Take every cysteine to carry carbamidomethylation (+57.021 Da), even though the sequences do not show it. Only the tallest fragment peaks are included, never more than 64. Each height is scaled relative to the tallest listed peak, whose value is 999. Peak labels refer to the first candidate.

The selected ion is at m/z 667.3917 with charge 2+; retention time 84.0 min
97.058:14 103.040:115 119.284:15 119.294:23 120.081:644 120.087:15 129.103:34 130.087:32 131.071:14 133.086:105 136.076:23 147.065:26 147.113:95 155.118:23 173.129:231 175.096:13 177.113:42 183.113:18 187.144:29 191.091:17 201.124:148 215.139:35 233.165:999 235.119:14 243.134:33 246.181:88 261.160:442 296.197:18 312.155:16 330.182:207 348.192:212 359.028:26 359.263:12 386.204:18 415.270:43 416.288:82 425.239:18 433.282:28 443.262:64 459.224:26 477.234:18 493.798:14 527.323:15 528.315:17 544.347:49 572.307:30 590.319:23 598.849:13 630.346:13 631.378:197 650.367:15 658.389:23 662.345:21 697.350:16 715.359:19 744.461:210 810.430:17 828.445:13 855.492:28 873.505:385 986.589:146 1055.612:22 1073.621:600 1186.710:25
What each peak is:
y1: 147.113
y2: 246.181
y3: 359.263
y4: 416.288
y5: 544.347
y6: 631.378
y7: 744.461
y8: 873.505
y9: 986.589
y9++: 493.798
y10: 1073.621
y11: 1186.710
b2: 261.160
b3: 348.192
b5: 590.319
y1-H2O: 129.103
y1-NH3: 130.087
y5-NH3: 527.323
y8-H2O: 855.492
y10-H2O: 1055.612
b3-H2O: 330.182
b4-H2O: 443.262
b5-H2O: 572.307
a2: 233.165
parent-H2O++: 658.389
internal LS-CO: 173.129
internal LS-H2O: 183.113
internal LS: 201.124
internal IE-CO: 215.139
internal IE: 243.134
internal LSQG: 386.204
Imm-F: 120.081
First choice: FLSIELSQGIVK, 0.99
Formula: C62H104N14O18
Theoretical neutral mass: 1332.7653 Da
Share of listed intensity explained: 86%
Bond coverage: 11 of 11
Source protein: Uncharacterized protein (WBGene00104946, A0A8R1YFW3)
Protein positions: 2932-2943
Organism: Pristionchus pacificus
Precursor neutral mass: 1332.769 Da

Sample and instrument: Species listed for the study: Caenorhabditis briggsae and Pristionchus pacificus. Recorded for this sample: material: whole animals (gravid adults); genotype: wild type; treatment: IgG control (rabbit IgG); time: adult; extract: immunoprecipitation. The protein sample was treated with trypsin for digestion. For these measurements the instrument was Q Exactive Plus and fragmentation was done by HCD.